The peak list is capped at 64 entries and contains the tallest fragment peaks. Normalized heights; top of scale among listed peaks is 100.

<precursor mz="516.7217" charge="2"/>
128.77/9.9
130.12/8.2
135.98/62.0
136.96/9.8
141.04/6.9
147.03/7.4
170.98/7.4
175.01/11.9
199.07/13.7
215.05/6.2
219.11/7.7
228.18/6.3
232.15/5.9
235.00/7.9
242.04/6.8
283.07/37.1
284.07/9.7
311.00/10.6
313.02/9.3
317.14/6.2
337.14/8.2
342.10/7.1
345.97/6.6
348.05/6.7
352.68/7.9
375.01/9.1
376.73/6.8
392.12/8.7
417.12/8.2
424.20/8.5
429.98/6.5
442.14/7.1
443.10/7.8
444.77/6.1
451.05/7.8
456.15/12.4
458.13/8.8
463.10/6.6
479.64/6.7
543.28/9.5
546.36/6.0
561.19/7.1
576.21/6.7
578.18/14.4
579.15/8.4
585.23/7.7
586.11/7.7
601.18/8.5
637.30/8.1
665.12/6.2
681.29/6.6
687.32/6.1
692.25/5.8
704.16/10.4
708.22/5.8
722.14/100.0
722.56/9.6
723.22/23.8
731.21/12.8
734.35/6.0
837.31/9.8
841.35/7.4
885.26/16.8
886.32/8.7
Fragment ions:
imm. Y	135.98
y1	175.01
y2-NH3	215.05
y2	232.15
a2	283.07
b2	311.00
y3-NH3	375.01
y3	392.12
y7(2+)	443.10
y4-NH3	561.19
y4	578.18
y5	665.12
y6-H2O	704.16
y6	722.14
y7	885.26
y7 M+1	886.32
Suggested sequence: FYGSWC(cam)GR (prob. 0.99)
Modifications: carbamidomethylation on C6
Molecular formula: C47H61N13O12S
Theoretical neutral mass: 1031.4283 Da
Mass error: +0.5 ppm
Share of listed intensity explained: 45%
Backbone bonds with an ion: 7 of 7
Protein: Methyltransferase type 11 (Tery_1479, Q115Q6)
Stretches of unproven order: none

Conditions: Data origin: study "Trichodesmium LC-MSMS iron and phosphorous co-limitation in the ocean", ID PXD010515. Source organism: Trichodesmium erythraeum IMS101. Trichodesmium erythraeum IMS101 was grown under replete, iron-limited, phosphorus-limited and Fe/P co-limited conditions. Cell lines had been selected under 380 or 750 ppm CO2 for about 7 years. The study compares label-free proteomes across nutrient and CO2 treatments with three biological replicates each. Sample details: strain: IMS101. Cleaved with trypsin. Run on Orbitrap Fusion. Fragments were measured at unit resolution, so match them within 0.5 m/z.